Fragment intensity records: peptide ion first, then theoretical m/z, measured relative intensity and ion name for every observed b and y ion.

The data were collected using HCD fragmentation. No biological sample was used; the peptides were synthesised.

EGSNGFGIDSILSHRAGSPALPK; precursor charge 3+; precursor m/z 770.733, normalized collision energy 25
147.1128 0.040 y1+, 187.0713 0.030 b2+, 244.1656 0.370 y2+, 274.1034 0.030 b3+, 357.2496 0.020 y3+, 388.1463 0.050 b4+, 445.1678 0.040 b5+, 517.2987 0.040 y10++, 560.8147 0.140 y11++, 592.2361 0.050 b6+,
617.3568 0.080 y12++, 673.8988 0.030 y13++, 717.4148 0.180 y14++, 762.3417 0.050 b8+, 774.9283 0.490 y15++, 831.4703 0.140 y16++, 859.9810 1.000 y17++, 877.3687 0.020 b9+, 933.5153 0.270 y18++, 962.0260 0.360 y19++,
977.4743 0.020 b20++, 1019.0474 0.120 y20++, 1034.0164 0.220 b21++, 1062.5635 0.030 y21++, 1082.5427 0.020 b22++

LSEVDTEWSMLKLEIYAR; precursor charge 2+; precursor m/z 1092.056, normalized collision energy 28
175.1190 0.220 y1+, 201.1234 0.080 b2+, 246.1561 0.110 y2+, 330.1660 0.330 b3+, 409.2194 0.490 y3+, 429.2344 0.190 b4+, 522.3035 0.470 y4+, 544.2613 0.200 b5+, 645.3090 0.190 b6+, 651.3461 0.510 y5+,
705.3841 0.290 y11++, 764.4301 0.810 y6+, 769.9054 0.090 y12++, 774.3516 0.310 b7+, 820.4293 0.950 y13++, 877.9427 0.410 y14++, 892.5251 0.750 y7+, 927.4769 0.520 y15++, 960.4309 0.280 b8+, 991.9982 0.520 y16++,
1005.6091 0.530 y8+, 1035.5143 0.330 y17++, 1136.6497 0.390 y9+, 1178.5034 0.070 b10+, 1223.6816 1.000 y10+, 1291.5875 0.170 b11+, 1409.7610 0.950 y11+, 1532.7665 0.090 b13+, 1538.8036 0.260 y12+, 1639.8512 0.140 y13+,
1754.8782 0.170 y14+, 1774.8932 0.080 b15+

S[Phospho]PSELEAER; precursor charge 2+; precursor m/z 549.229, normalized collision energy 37
175.1190 0.500 y1+, 265.0584 0.130 b2+, 304.1616 0.090 y2+, 309.1663 0.020 y5++, 375.1987 0.440 y3+, 465.7300 0.110 y8++, 504.2412 0.780 y4+, 617.3253 1.000 y5+, 746.3679 0.950 y6+, 833.4000 0.460 y7+,
930.4527 0.090 y8+

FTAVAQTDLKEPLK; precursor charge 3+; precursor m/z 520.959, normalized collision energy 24
147.1128 0.020 y1+, 249.1234 0.200 b2+, 320.1605 0.020 b3+, 357.2496 0.030 y3+, 364.2393 0.020 y6++, 419.2289 0.010 b4+, 472.2766 0.020 y8++, 486.2922 0.010 y4+, 536.3058 0.030 y9++, 571.8244 0.230 y10++,
614.3872 0.010 y5+, 621.3586 0.200 y11++, 656.8772 1.000 y12++, 707.4010 0.300 y13++, 727.4713 0.010 y6+, 842.4982 0.010 y7+, 943.5459 0.030 y8+, 1142.6416 0.010 y10+

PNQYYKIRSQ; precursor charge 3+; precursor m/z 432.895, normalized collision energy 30
147.0764 0.960 y1+, 212.1030 0.200 b2+, 234.1084 0.060 y2+, 252.1505 0.040 y4++, 316.1979 0.080 y5++, 340.1616 0.470 b3+, 390.2096 0.490 y3+, 397.7296 0.120 y6++, 479.2613 0.170 y7++, 503.2249 0.230 b4+,
503.2936 1.000 y4+, 543.2905 0.140 y8++, 600.3120 0.890 y9++, 631.3886 0.610 y5+, 666.2882 0.060 b5+, 794.4519 0.420 y6+, 957.5153 0.220 y7+

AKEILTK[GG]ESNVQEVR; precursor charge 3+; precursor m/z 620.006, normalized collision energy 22
175.1190 0.080 y1+, 200.1394 0.310 b2+, 274.1874 0.210 y2+, 315.6821 0.030 y5++, 329.1819 0.160 b3+, 403.2299 0.190 y3+, 416.2196 0.060 y7++, 442.2660 0.240 b4+, 449.7715 0.060 b7++, 514.2928 0.140 b8++,
531.2885 0.690 y4+, 555.3501 0.310 b5+, 557.8088 0.180 b9++, 601.8098 0.380 y9++, 614.8303 0.160 b10++, 630.3569 0.300 y5+, 652.3337 0.640 y10++, 656.3978 0.180 b6+, 664.3644 0.380 b11++, 708.8757 0.560 y11++,
728.3937 0.110 b12++, 744.3999 0.280 y6+, 765.4177 0.390 y12++, 792.9150 0.180 b13++, 829.9390 1.000 y13++, 831.4319 0.400 y7+, 842.4492 0.070 b14++, 898.5356 0.050 b7+, 960.4745 0.270 y8+, 1027.5782 0.060 b8+,
1114.6102 0.030 b9+, 1202.6124 0.030 y9+